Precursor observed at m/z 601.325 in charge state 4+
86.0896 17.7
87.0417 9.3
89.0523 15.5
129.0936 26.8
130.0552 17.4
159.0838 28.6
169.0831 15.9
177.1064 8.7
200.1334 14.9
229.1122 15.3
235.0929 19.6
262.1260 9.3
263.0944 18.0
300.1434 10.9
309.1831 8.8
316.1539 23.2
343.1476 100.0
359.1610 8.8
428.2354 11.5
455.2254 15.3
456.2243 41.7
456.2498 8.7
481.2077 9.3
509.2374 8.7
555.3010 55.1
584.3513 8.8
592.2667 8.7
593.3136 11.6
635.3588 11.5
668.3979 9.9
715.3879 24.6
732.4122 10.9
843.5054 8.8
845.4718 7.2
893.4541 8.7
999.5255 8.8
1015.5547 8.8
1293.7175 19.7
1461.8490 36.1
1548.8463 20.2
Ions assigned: 200.13 [a2] | 343.15 [b3] | 456.22 [internal-PNMI] | 456.25 [b4] | 555.30 [b5] | 668.40 [b6] | 715.39 [y6] | 843.51 [y7] | 1015.55 [b18 2+] | 1293.72 [y11] | 1461.85 [y13] | 1548.85 [y14]
Shortlist:
- [Carbamidomethyl]-VADLVLWSPAFFGVKPNMIIK - tentative

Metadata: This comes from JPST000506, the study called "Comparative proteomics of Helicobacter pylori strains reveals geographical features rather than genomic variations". Sample details: organism: Helicobacter pylori. Digested with trypsin.